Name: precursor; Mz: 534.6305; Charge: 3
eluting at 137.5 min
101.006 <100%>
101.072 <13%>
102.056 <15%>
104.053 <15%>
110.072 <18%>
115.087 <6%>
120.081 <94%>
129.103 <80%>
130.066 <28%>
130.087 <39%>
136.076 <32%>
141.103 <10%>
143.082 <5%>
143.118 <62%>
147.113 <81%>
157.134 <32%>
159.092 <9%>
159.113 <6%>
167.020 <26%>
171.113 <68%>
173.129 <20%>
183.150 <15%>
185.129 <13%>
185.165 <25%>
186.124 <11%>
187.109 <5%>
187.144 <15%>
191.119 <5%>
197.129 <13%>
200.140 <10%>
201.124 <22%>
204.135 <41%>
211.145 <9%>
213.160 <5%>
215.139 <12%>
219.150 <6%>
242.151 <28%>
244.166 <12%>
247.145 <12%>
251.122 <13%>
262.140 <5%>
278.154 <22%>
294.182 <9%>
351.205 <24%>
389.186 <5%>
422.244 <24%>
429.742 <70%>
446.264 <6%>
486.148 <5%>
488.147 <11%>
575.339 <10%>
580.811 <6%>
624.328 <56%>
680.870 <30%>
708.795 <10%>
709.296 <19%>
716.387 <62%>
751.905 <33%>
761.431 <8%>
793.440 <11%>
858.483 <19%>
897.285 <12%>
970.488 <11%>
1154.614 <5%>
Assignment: VAAISVAQRVAEEMK, probability 99%
PTMs: none; Elemental formula: C68H120N20O22S; Calculated monoisotopic mass: 1600.8607 Da; Precursor mass error: +5.6 ppm; Matched intensity: 41%; Taxon: Homo sapiens
Assignments: y1 +K = 147.113, y2 +M = 278.154, y10++ = 580.811, y11++ +S = 624.328, y12++ +I = 680.870, y13++ +A = 716.387, y14++ +A = 751.905, b2 +VA = 171.113, b3 +A = 242.151, y1-H2O = 129.103, y1-NH3 = 130.087, y3-H2O = 389.186, a2 = 143.118, immonium Q = 101.072, immonium E = 102.056, immonium M = 104.053

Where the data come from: The material is from Homo sapiens. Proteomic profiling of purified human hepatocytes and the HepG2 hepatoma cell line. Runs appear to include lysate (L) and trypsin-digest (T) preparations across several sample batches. Sample conditions: method: Q Exactive, LC-MS/MS. Digested with trypsin. Fragmentation method: HCD.